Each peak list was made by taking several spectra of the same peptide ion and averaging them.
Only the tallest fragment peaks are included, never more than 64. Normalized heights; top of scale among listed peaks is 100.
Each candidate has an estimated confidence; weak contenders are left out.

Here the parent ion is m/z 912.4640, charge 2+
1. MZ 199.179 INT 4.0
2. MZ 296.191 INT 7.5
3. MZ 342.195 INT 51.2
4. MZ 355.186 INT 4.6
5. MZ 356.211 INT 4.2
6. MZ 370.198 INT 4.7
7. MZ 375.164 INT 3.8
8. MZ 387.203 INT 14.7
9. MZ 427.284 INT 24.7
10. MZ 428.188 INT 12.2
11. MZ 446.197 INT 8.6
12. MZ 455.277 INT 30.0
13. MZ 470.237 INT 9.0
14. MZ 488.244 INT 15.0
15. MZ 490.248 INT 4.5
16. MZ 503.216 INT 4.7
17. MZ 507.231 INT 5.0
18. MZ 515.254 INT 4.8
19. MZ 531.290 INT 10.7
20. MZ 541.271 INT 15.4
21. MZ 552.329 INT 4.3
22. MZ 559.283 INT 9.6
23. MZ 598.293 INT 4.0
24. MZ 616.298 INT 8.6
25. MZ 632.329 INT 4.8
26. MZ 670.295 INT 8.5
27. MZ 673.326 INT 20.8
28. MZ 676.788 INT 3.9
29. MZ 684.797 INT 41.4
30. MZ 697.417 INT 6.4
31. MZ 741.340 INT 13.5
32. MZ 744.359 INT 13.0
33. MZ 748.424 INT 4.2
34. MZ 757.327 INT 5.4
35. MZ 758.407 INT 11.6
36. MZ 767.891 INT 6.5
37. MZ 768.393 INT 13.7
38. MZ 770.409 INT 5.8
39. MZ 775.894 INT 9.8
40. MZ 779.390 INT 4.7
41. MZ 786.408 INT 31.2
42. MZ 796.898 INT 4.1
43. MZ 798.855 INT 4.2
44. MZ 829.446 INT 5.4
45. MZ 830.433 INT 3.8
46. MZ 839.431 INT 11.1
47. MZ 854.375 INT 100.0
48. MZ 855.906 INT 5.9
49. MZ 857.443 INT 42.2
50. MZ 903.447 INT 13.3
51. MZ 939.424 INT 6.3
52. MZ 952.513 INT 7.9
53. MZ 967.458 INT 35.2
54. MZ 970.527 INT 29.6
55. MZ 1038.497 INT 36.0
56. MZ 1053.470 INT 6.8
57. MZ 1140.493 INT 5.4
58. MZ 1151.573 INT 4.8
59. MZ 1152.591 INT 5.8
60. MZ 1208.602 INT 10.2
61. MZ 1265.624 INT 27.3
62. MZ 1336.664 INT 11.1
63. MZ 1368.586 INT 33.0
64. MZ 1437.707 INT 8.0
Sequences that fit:
1. LC[Carbamidomethyl]LTAGGLALPSYSDSAK: very high, 99%
Bonds covered: 13 of 17
Labelled peaks: 375.164 = internal C[Carbamidomethyl]LT | 387.203 = b3 | 446.197 = internal C[Carbamidomethyl]LTA | 470.237 = b4-H2O | 488.244 = b4 | 507.231 = y5 | 531.290 = a5 | 541.271 = b5-H2O | 559.283 = b5 | 598.293 = b6-H2O | 616.298 = b6 | 670.295 = y6 | 673.326 = b7 | 757.327 = y7 | 758.407 = a8 | 768.393 = b8-H2O | 775.894 = y16++ | 786.408 = b8 | 829.446 = a9 | 839.431 = b9-H2O | 854.375 = y8 | 855.906 = y17++ | 857.443 = b9 | 903.447 = precursor-H2O++ | 952.513 = b10-H2O | 967.458 = y9 | 970.527 = b10 | 1038.497 = y10 | 1151.573 = y11 | 1152.591 = y11 M+1 | 1208.602 = y12 | 1265.624 = y13 | 1336.664 = y14 | 1437.707 = y15

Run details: The sample was obtained from Zea mays. Tandem mass spectra were obtained by CID.